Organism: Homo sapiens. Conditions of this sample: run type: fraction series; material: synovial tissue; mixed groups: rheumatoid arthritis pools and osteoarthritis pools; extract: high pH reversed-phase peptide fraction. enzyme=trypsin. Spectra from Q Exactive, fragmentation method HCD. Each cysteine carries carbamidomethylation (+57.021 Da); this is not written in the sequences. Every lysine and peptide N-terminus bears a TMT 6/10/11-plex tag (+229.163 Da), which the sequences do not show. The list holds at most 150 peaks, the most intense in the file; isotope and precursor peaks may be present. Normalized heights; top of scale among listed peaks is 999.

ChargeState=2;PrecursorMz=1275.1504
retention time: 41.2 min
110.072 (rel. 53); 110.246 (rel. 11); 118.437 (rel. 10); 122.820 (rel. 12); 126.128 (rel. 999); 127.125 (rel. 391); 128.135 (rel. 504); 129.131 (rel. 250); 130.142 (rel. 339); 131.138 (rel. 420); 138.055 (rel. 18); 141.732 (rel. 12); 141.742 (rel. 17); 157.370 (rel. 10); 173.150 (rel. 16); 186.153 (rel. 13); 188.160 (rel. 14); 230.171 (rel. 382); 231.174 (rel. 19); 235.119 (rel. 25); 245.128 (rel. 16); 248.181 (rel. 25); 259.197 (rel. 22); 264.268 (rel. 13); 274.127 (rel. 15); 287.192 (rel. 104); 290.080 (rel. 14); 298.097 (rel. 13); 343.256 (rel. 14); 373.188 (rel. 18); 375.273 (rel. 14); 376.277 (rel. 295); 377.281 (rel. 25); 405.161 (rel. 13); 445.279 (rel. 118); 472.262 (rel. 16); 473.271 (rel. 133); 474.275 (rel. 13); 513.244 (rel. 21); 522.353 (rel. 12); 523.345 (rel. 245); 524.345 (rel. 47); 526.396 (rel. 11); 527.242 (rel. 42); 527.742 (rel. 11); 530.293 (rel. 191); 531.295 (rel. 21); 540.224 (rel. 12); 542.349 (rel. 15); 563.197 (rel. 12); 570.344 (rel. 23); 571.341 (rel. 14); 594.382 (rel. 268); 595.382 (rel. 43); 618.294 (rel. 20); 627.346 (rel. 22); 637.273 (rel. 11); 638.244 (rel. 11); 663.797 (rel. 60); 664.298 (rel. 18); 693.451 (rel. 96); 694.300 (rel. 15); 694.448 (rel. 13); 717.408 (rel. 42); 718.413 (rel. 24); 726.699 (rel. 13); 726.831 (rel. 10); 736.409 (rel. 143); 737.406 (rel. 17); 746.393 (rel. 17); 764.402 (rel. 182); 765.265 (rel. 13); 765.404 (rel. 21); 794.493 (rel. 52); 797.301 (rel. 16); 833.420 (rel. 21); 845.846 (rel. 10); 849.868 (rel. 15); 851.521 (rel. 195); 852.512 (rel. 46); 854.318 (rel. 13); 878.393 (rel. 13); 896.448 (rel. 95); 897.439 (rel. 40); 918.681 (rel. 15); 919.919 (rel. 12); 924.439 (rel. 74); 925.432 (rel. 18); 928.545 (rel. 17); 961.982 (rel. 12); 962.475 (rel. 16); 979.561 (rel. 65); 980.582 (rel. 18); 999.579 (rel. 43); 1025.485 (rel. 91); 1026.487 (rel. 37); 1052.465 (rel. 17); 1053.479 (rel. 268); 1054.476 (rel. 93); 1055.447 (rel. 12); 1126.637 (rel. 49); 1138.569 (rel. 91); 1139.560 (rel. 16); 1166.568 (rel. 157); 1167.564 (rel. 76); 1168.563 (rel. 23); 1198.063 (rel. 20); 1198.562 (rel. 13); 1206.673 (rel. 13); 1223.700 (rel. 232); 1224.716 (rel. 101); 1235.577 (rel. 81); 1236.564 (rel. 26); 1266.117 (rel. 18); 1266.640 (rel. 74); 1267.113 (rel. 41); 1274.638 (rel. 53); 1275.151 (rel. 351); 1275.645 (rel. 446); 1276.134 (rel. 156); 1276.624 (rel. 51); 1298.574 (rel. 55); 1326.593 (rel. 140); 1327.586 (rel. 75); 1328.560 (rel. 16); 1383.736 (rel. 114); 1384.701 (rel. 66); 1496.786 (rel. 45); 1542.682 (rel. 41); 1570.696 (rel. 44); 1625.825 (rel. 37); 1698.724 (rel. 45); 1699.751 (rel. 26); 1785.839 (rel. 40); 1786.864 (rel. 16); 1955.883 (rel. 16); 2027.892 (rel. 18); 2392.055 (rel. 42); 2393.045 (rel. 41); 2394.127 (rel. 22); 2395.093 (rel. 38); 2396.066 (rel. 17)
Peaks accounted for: 110.072 H immonium, 126.128 reporter, 127.125 reporter, 128.135 reporter, 129.131 reporter, 130.142 reporter, 131.138 reporter, 230.171 whole tag, 231.174 whole tag M+1, 235.119 int PH, 245.128 int PF, 259.197 a1, 287.192 b1, 290.080 int CE, 298.097 int HC, 373.188 int PFQ, 376.277 y1, 377.281 y1 M+1, 405.161 int CPF, 445.279 a2, 473.271 b2, 474.275 b2 M+1, 523.345 y2, 524.345 y2 M+1, 530.293 b3, 531.295 b3 M+1, 540.224 int HCEI, 563.197 int CEIC, 594.382 y3, 595.382 y3 M+1, 627.346 b4, 637.273 int PHCEI, 663.797 b9^2+, 664.298 b9^2+ M+1, 693.451 y4, 736.409 a5, 737.406 a5 M+1, 746.393 b5-18, 764.402 b5, 765.404 b5 M+1, 794.493 y5, 851.521 y6, 878.393 b13^2+, 919.919 b14-18^2+, 924.439 b6, 961.982 y14^2+, 979.561 y7, 1025.485 a7, 1026.487 a7 M+1, 1053.479 b7, 1054.476 b7 M+1, 1126.637 y8, 1138.569 a8, 1166.568 b8, 1167.564 b8 M+1, 1168.563 b8 M+2, 1206.673 y9-17, 1223.700 y9, 1266.117 prec-18^2+, 1266.640 prec-17^2+, 1275.151 prec^2+, 1275.645 prec^2+ M+1, 1326.593 b9, 1327.586 b9 M+1, 1383.736 y10, 1496.786 y11, 1570.696 b11, 1625.825 y12, 1955.883 b15
Assignment: GWGPHCEICPFQGTVAFK (prob. 0.99)
Elemental formula: C111[13C]8H175N27[15N]2O29S2
Monoisotopic mass: 2548.2761 Da
Explained intensity: 81%
Bond coverage: 17 of 17
Source protein: Fibrillin-1 (FBN1, P35555)
Protein positions: 2370-2387
Protein's organism: Homo sapiens
Stretches of unproven order: none